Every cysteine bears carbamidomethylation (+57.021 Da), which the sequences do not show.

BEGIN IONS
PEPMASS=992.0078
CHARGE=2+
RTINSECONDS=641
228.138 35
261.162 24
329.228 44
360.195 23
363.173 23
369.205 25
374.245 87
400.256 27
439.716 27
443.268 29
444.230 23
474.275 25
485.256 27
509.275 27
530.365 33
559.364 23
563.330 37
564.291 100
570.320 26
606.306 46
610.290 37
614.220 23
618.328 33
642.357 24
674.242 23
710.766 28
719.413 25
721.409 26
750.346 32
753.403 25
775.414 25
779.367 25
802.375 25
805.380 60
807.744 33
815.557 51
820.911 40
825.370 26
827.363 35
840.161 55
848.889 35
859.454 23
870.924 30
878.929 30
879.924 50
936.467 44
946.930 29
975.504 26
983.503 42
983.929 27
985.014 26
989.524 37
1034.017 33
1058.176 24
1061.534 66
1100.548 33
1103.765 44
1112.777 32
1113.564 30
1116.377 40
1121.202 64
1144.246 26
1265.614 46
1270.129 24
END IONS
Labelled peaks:
360.195 y3
374.245 b3
564.291 y5
775.414 b7
805.380 y15++
878.929 y16++
975.504 y9-NH3
983.503 prec-NH3++
1265.614 y12
Possible peptides:
- LLFIACGTN[Deamidated]DSLIGFGQR, 25%

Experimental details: Sample organism: Acetivibrio thermocellus DSM 2360. For digestion, trypsin was used. Note that the instrument was timsTOF HT.